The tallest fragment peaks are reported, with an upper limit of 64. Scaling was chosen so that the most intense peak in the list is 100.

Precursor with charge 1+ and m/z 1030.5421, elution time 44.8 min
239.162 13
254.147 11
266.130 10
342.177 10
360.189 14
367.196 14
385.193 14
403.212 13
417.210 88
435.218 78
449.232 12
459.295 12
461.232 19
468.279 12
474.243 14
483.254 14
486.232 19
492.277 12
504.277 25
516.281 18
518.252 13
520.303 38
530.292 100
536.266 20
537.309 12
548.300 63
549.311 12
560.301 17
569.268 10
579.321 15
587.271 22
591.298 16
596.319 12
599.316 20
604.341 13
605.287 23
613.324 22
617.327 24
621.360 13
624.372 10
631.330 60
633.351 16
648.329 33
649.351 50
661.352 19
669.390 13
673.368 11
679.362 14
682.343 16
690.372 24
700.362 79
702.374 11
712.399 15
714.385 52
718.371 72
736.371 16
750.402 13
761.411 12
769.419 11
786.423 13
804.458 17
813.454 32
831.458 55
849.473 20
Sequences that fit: {"AVYTLTSLY": "99%"}
PTMs: none; Calculated mass: 1029.5383 Da; Intensity explained: 46%; Bond coverage: 5 of 8; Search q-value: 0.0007; Observed mass: 1029.535 Da; Order taken from the database: A1-T4
Marked peaks: 483.254 (y4), 596.319 (y5), 435.218 (b4), 548.300 (b5), 649.351 (b6), 736.371 (b7), 849.473 (b8), 679.362 (y6-H2O), 417.210 (b4-H2O), 530.292 (b5-H2O), 631.330 (b6-H2O), 718.371 (b7-H2O), 831.458 (b8-H2O), 520.303 (a5), 621.360 (a6), 403.212 (internal-TLTS), 549.311 (b5 M+1)

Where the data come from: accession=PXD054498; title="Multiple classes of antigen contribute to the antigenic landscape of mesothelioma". The sample under study is from Homo sapiens. Conditions of this sample: material: pleural effusion cells; clinical group: epithelioid malignant pleural mesothelioma; extract: HLA class I peptides (W6/32 immunoprecipitation). Take into account that no protease digestion was applied to these peptides. Instrument | Bruker Daltonics timsTOF series.